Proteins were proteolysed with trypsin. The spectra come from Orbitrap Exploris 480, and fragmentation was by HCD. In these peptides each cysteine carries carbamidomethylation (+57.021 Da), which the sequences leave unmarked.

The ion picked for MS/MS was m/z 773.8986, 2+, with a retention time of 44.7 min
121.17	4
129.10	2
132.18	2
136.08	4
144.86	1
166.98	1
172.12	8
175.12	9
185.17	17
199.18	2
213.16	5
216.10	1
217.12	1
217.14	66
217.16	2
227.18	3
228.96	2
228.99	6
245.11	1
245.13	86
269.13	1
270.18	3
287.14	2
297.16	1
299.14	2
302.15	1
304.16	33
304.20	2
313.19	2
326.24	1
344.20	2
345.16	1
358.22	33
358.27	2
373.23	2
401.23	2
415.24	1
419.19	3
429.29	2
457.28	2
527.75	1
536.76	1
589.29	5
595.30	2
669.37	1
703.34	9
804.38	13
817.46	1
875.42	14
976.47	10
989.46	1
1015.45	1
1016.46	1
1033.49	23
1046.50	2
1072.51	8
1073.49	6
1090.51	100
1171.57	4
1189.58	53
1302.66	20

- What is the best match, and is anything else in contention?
  MIIVGGTATNGIDER
Confidence in the match: 0.99

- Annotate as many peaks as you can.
  175.12 y(1), 185.17 int IV-28, 199.18 int II-28, 213.16 int IV, 216.10 int TN, 217.14 a(2), 227.18 int II, 245.13 b(2), 270.18 int IVG, 287.14 y(2)-17, 304.16 y(2), 326.24 int IIV, 358.22 b(3), 419.19 y(3), 457.28 b(4), 536.76 y(11)-18(2+), 589.29 y(5), 595.30 y(12)(2+), 703.34 y(6), 804.38 y(7), 875.42 y(8), 976.47 y(9), 1016.46 y(10)-17, 1033.49 y(10), 1072.51 y(11)-18, 1073.49 y(11)-17, 1090.51 y(11), 1171.57 y(12)-18, 1189.58 y(12), 1302.66 y(13)

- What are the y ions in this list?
  y1, y2, y3, y5, y6, y7, y8, y9, y10, y11, y12 and y13.